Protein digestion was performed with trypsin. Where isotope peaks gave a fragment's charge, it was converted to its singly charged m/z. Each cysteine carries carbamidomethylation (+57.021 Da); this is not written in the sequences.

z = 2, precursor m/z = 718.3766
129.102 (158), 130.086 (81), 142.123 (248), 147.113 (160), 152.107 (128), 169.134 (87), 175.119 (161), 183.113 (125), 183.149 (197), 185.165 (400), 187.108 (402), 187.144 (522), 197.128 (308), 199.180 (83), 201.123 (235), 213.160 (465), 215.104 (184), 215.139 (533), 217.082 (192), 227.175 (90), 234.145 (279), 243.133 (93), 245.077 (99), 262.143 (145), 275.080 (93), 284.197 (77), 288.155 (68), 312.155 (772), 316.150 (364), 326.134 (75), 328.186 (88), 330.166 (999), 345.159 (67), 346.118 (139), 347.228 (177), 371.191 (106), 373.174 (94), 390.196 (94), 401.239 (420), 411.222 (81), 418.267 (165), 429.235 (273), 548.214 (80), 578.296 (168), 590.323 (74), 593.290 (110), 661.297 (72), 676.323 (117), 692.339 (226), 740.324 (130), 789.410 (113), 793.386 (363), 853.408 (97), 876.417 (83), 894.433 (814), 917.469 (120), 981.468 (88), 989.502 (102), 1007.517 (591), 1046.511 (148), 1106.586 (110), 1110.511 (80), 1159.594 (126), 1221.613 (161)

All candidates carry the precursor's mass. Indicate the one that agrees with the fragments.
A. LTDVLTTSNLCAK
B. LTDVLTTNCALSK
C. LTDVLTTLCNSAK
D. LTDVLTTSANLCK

Answer B: LTDVLTTNCALSK.

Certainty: firm, 99%
Identified fragments: 147.113 [y1] | 234.145 [y2] | 347.228 [y3] | 418.267 [y4] | 578.296 [y5] | 692.339 [y6] | 793.386 [y7] | 894.433 [y8] | 1007.517 [y9] | 1106.586 [y10] | 1221.613 [y11] | 215.139 [b2] | 330.166 [b3] | 429.235 [b4] | 129.102 [y1-H2O] | 130.086 [y1-NH3] | 401.239 [y4-NH3] | 876.417 [y8-H2O] | 989.502 [y9-H2O] | 197.128 [b2-H2O] | 312.155 [b3-H2O] | 411.222 [b4-H2O] | 187.144 [a2] | 183.113 [LS-H2O internal] | 185.165 [VL-CO internal] | 187.108 [DV-CO internal] | 201.123 [LS internal] | 213.160 [VL internal] | 215.104 [DV internal] | 217.082 [TD internal] | 275.080 [NC internal] | 316.150 [TDV internal] | 328.186 [DVL internal] | 345.159 [CAL internal] | 346.118 [NCA internal]